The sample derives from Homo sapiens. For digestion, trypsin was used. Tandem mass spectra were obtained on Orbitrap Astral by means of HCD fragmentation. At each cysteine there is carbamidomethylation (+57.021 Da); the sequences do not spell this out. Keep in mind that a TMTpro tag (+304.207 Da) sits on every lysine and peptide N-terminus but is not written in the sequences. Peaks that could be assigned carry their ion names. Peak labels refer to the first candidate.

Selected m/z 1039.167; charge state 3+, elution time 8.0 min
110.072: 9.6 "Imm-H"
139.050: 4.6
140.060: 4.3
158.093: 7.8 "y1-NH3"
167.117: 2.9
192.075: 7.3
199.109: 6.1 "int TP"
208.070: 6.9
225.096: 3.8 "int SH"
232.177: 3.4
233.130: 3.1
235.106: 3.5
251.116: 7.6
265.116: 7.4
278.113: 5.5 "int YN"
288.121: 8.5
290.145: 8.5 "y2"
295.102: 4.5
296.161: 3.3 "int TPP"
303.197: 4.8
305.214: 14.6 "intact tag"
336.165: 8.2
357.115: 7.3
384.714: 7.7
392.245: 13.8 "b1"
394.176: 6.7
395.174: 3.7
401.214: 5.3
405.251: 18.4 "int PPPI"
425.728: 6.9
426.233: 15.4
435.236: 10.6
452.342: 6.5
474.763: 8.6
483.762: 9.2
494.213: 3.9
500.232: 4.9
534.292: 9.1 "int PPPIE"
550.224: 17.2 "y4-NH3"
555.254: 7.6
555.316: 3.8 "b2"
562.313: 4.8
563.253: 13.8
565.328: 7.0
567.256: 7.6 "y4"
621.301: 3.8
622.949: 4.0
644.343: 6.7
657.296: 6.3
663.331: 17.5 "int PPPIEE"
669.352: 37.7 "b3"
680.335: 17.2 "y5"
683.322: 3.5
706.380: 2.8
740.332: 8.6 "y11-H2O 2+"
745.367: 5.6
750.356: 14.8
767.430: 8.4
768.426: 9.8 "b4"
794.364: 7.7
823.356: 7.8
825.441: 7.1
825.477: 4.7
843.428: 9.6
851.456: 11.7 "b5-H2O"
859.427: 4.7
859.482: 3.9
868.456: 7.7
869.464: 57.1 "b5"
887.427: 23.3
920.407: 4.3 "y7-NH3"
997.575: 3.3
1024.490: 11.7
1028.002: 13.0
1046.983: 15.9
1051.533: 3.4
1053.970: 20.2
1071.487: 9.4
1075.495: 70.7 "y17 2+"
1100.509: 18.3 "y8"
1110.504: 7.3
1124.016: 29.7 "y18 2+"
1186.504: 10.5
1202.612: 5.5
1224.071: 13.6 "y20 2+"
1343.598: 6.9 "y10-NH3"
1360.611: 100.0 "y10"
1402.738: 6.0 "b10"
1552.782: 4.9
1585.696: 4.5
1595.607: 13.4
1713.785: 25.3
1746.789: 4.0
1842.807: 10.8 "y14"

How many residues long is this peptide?
Peptide length = 23 residues.

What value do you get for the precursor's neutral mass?
Neutral mass: 3114.479 Da; formula: (m/z − 1.00728) × 3.

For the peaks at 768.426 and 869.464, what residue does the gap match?
Delta = 101.038; match: threonine (T) (residue mass 101.048).

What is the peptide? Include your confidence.
SYNVTPPPIEESHPYYQEIYNDR (prob. 99%)